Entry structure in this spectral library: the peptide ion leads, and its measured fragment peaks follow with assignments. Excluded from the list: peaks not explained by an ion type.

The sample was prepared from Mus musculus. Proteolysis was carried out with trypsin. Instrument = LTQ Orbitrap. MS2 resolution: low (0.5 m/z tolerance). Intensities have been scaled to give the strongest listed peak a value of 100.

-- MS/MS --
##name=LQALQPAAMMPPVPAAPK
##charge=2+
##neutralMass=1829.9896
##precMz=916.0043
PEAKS
426.28(10) b4
483.37(23) y5
554.28(18) b5
703.37(7) y14(2+)
776.42(87) y8
777.47(12) y8+i
795.34(4) y16(2+)
859.44(4) y17(2+)
1038.60(22) y10
1039.63(5) y10+i
1055.49(55) b10
1056.64(8) b10+i
1277.61(100) y13
1278.61(23) y13+i
1348.70(29) b13
1349.59(16) b13+i
1405.75(12) y14
1406.88(4) y14+i
1499.93(4) b15-17
1587.71(4) b16
Chance of being right: 99%